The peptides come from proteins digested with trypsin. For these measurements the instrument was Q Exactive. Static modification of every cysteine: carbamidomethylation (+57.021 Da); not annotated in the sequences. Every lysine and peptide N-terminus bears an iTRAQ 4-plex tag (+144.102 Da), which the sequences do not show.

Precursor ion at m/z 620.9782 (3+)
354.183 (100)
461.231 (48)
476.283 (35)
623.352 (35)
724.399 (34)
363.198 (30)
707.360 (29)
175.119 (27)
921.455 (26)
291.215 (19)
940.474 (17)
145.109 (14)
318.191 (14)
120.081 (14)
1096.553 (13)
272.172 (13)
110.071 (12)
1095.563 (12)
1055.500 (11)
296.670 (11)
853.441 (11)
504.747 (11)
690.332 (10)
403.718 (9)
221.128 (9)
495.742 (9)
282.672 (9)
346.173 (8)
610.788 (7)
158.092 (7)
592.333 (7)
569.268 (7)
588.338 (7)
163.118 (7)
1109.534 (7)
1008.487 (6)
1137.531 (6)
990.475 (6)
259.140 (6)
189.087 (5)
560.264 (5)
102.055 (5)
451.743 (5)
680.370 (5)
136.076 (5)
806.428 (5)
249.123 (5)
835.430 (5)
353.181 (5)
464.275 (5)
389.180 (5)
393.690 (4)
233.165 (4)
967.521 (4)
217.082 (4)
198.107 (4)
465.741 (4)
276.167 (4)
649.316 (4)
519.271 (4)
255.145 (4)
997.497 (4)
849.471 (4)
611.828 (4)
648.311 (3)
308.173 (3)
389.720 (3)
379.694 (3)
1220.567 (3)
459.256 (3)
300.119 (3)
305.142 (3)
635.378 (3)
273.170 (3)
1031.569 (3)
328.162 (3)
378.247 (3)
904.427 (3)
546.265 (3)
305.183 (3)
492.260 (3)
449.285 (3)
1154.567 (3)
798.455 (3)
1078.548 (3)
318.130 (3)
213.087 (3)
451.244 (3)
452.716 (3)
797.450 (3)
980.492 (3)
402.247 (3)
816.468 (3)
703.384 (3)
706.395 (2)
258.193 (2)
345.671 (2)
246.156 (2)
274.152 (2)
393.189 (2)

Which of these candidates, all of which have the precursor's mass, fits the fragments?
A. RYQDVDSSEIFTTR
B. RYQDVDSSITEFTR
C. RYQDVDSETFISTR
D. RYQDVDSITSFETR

Chosen: C (RYQDVDSETFISTR). The counts of b and y ions that match are 17 for A, 17 for B, 23 for C and 17 for D.

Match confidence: confident
Peak annotations: 102.055: E immonium; 120.081: F immonium; 136.076: Y immonium; 145.109: cleaved tag; 158.092: y1-NH3+; 175.119: y1+; 189.087: int(ST); 217.082: int(SE); 221.128: int(TF-CO); 249.123: int(TF); 259.140: y2-NH3+; 276.167: y2+; 296.670: b3++; 300.119: int(SET-H2O); 318.130: int(SET); 345.671: b4-NH3++; 346.173: y3-NH3+; 354.183: b4++; 363.198: y3+; 403.718: b5++; 452.716: b6-NH3++; 459.256: y4-NH3+; 461.231: b6++; 464.275: b2+; 476.283: y4+; 495.742: b7-H2O++; 504.747: b7++; 560.264: b8-H2O++; 569.268: b8++; 592.333: b3+; 610.788: b9-H2O++; 623.352: y5+; 690.332: b4-NH3+; 706.395: y6-H2O+; 707.360: b4+; 724.399: y6+; 806.428: b5+; 835.430: y7-H2O+; 853.441: y7+; 904.427: b6-NH3+; 921.455: b6+; 940.474: y8+; 980.492: a7+; 990.475: b7-H2O+; 1008.487: b7+; 1055.500: y9+; 1109.534: a8+; 1137.531: b8+; 1154.567: y10+; 1220.567: b9-H2O+